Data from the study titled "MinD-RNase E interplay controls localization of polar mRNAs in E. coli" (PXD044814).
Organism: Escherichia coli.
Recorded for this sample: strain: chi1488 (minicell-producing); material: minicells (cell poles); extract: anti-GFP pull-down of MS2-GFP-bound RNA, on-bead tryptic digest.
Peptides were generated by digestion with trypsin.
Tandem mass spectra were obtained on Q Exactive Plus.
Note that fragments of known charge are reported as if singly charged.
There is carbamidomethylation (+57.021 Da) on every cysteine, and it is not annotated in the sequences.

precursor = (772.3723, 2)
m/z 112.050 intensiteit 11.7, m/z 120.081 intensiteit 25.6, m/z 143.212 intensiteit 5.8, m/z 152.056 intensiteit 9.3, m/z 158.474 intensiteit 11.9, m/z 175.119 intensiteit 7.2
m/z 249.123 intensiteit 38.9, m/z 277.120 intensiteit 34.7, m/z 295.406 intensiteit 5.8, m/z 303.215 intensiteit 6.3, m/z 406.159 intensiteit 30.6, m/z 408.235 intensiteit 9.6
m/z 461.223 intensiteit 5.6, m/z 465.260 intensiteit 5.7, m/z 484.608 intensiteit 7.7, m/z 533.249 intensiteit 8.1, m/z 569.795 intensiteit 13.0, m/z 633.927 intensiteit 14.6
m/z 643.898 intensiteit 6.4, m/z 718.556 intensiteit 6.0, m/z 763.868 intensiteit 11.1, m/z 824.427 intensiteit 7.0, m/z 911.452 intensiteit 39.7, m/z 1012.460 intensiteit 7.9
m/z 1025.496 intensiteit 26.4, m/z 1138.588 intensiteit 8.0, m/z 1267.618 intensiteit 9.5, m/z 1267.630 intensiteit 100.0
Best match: FEELNSTEYQKR 99%
Modifications: none
Elemental formula: C67H102N18O24
Calculated monoisotopic mass: 1542.7314 Da
Cleavages seen: 7 of 11
Protein: Energy-dependent translational throttle protein EttA (ettA, P0A9W4)
Taxon: Escherichia coli
Observed mass: 1542.730 Da
Residues whose order the peaks leave open: F1-E2, T7-Q10
Peaks accounted for: y1 (175.119); y2 (303.215); y6 (824.427); y7 (911.452); y8 (1025.496); y9 (1138.588); y9^2+ (569.795); y10 (1267.630); b2 (277.120); b3 (406.159); a2 (249.123); precursor-NH3^2+ (763.868); imm. F (120.081)